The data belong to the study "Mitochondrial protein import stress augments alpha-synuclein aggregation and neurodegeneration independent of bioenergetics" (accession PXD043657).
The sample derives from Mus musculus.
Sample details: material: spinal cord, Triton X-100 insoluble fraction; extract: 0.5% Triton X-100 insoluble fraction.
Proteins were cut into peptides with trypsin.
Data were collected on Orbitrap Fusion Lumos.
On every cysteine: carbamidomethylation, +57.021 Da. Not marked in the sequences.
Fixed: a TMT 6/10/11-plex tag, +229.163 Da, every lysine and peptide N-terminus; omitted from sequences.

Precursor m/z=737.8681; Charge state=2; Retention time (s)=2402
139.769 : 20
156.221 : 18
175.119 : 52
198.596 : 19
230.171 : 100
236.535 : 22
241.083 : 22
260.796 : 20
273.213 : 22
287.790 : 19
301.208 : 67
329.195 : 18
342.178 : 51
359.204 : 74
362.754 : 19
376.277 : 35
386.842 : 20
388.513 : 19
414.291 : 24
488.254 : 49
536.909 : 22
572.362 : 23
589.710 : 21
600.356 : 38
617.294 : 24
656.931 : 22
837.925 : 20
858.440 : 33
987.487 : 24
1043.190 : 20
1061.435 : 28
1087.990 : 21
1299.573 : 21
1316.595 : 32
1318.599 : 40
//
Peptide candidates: {"ALGEEEEEPSR": "99%"}
Chemical formula: C58[13C]4H100N15[15N]O25 | Theoretical neutral mass: 1473.7150 Da | Mass error: +4.5 ppm | Explained intensity: 56% | Bond coverage: 7 of 10 | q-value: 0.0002 | Measured neutral mass: 1473.722 Da | Residues whose order the peaks leave open: G3-E4, P9-S10
Peak labels:
175.119  y1
230.171  intact tag
273.213  a1
301.208  b1
342.178  y3-NH3
359.204  y3
414.291  b2
488.254  y4
572.362  a4
600.356  b4
617.294  y5
858.440  b6
987.487  b7
1061.435  y9